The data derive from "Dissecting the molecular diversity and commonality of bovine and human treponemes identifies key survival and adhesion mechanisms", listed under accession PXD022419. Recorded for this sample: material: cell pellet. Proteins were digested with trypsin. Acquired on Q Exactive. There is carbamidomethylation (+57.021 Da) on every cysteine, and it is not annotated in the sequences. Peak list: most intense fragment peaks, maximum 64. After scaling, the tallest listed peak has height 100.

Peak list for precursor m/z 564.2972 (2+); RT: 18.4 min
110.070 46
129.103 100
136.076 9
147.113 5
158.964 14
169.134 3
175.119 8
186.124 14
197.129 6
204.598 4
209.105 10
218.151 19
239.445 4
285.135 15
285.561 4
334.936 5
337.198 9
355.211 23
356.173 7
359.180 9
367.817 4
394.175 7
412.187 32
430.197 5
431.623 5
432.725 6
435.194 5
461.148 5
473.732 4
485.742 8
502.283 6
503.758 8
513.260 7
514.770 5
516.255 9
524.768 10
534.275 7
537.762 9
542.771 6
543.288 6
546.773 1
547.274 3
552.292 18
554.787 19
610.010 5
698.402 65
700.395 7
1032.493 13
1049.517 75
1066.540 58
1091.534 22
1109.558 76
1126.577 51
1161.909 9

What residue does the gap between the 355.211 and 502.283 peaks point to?
The gap equals 147.072 and corresponds to phenylalanine (F), which has a residue mass of 147.068.

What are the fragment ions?
- y1, 147.113
- y2, 218.151
- y3, 355.211
- y4, 502.283
- y6, 698.402
- b4, 430.197
- y1-H2O, 129.103
- y3-H2O, 337.198
- b4-H2O, 412.187
- int. FHA, 356.173
- int. PVFHA, 552.292
- imm. H, 110.070

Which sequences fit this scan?
EGKDPVFHAK (99%)

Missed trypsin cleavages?
The sequence shows 1: after K3.